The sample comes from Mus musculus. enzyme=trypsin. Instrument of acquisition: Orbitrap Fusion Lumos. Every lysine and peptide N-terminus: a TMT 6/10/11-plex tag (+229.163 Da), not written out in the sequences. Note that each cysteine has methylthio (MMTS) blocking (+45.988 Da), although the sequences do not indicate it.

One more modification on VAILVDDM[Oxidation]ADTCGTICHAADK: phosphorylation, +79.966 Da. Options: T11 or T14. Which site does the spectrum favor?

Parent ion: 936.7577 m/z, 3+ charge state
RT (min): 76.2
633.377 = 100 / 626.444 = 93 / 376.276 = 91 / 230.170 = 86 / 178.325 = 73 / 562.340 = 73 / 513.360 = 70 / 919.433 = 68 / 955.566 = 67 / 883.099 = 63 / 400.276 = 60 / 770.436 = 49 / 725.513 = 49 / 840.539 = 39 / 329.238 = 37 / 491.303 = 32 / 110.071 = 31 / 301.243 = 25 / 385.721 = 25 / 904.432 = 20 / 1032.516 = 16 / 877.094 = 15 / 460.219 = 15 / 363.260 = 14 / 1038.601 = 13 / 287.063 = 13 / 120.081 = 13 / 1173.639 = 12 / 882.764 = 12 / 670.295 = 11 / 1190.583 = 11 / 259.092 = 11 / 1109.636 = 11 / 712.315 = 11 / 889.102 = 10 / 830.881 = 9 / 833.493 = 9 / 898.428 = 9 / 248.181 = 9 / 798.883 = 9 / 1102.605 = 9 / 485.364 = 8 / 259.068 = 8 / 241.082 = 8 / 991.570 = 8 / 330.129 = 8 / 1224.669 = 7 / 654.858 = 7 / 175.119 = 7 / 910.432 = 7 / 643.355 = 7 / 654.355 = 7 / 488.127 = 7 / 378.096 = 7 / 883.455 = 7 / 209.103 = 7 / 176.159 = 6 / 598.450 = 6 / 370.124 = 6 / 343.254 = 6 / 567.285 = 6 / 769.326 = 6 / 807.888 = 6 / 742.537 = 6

The assignment to T11 agrees with y8^2 at 567.285, y10^2 at 670.295 and y9 at 1190.583, while the assignment to T14 does not. It sits on T11: VAILVDDM[Oxidation]ADT[Phospho]CGTICHAADK.

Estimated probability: 0.95
Assignments:
376.276 y1
491.303 y2
562.340 y3
633.377 y4
770.436 y5
385.721 y5^2
919.433 y6
460.219 y6^2
1032.516 y7
567.285 y8^2
1190.583 y9
670.295 y10^2
329.238 b1
400.276 b2
513.360 b3
626.444 b4
725.513 b5
840.539 b6
955.566 b7
1102.605 b8
1173.639 b9
769.326 y12-98^2
1038.601 b8-64
1109.636 b9-64
1224.669 b10-64
301.243 a1
485.364 a3
598.450 a4
209.103 int HA
259.068 int CH-28
287.063 int CH
330.129 int VDD
378.096 int DDM[Oxidation]
110.071 immonium H
230.170 cleaved tag